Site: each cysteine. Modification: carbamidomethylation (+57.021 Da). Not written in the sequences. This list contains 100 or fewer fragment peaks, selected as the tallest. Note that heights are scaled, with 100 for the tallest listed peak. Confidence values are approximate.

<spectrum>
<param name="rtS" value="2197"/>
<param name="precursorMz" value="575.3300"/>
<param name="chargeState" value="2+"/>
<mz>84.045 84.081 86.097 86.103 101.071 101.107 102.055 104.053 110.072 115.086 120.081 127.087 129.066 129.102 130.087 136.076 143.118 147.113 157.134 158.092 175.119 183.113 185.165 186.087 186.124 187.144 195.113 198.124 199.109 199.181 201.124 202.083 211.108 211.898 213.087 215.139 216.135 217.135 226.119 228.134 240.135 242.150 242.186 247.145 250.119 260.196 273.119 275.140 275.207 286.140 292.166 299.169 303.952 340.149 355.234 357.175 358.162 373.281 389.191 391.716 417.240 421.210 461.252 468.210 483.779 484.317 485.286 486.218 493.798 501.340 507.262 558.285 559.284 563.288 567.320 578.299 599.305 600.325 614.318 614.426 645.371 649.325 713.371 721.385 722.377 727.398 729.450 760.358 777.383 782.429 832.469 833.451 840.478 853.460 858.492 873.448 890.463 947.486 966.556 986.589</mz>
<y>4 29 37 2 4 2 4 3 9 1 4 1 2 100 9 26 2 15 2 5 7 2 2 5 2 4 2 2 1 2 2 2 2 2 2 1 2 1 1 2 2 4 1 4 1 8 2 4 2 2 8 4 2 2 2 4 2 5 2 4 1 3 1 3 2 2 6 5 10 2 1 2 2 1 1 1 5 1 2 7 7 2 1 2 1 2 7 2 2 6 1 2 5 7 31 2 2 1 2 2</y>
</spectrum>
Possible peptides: {"YKEDLQILK": "very high, 99%"}
Formula: C53H88N12O16
Theoretical neutral mass: 1148.6441 Da
Error: +1.1 ppm
Intensity explained: 69%
Cleavages seen: 8 of 8
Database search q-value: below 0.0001
Source protein: Nebulin (Neb, A0A571BF58)
Protein's organism: Mus musculus
Explained peaks: 84.045: E-18 immonium; 84.081: K-17 immonium; 86.097: L/I immonium; 101.071: Q immonium; 101.107: K immonium; 102.055: E immonium; 129.102: y1-18; 130.087: y1-17; 136.076: Y immonium; 147.113: y1; 242.186: y2-18; 260.196: y2; 275.140: b2-17; 292.166: b2; 340.149: internal-EDL-18; 355.234: internal-LQI; 357.175: internal-DLQ; 358.162: internal-EDL; 373.281: y3; 389.191: b6(2+); 421.210: b3; 484.317: y4-17; 485.286: y8-17(2+); 486.218: internal-EDLQ; 493.798: y8(2+); 501.340: y4; 614.426: y5; 649.325: b5; 729.450: y6; 760.358: b6-17; 777.383: b6; 840.478: y7-18; 858.492: y7; 873.448: b7-17; 890.463: b7; 986.589: y8
Likely co-fragmented peptide: NALAHALQSAR, charge 2, m/z 576.32; its peaks: 175.119: y1; 186.087: b2; 299.169: b3; 645.371: y6; 782.429: y7; 853.460: y8

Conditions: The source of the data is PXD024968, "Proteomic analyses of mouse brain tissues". Sample species: Mus musculus. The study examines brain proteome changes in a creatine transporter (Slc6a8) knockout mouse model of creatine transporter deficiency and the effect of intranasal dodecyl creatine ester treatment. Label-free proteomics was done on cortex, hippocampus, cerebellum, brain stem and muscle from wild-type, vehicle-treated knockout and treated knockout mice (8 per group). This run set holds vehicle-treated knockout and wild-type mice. The digesting enzyme was trypsin. Setup: Q Exactive HF, HCD.